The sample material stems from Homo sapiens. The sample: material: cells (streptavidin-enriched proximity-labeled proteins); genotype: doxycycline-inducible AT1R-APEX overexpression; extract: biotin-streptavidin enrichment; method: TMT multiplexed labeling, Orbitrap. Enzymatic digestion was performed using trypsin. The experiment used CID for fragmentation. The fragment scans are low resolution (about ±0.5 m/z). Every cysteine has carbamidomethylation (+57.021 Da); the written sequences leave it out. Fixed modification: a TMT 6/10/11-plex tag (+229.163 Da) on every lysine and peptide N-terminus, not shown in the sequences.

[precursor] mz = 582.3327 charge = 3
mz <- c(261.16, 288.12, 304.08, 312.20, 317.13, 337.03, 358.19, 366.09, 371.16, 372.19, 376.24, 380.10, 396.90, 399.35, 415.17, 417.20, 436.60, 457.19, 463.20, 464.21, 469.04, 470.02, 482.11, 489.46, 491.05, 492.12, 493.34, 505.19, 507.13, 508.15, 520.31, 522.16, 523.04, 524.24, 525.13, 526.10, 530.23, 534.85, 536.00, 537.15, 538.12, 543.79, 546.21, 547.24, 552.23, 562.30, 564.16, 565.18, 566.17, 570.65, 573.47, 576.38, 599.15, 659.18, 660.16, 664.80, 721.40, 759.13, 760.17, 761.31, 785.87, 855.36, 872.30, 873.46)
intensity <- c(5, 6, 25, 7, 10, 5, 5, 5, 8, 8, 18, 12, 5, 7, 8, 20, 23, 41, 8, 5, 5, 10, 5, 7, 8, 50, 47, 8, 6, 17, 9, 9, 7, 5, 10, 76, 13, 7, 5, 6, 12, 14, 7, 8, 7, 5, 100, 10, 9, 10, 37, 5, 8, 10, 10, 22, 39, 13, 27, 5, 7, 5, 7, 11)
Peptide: AACGAVLLTELLER
Estimated confidence: 0.99
Share of listed intensity explained: 27% | Bond coverage: 10 of 13 | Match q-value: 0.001 | Taxon: Homo sapiens | Measured neutral mass: 1743.976 Da
Marked peaks:
y2: 304.08
b2: 372.19
y3: 417.20
b7 2+: 436.60
y4: 530.23
b9 2+ or y9 2+: 543.79
y5: 659.18
b5: 660.16
b11 2+: 664.80
b12 2+: 721.40
b6: 759.13
y6: 760.17
y6 isotope: 761.31
b13 2+: 785.87
b7: 872.30
y7: 873.46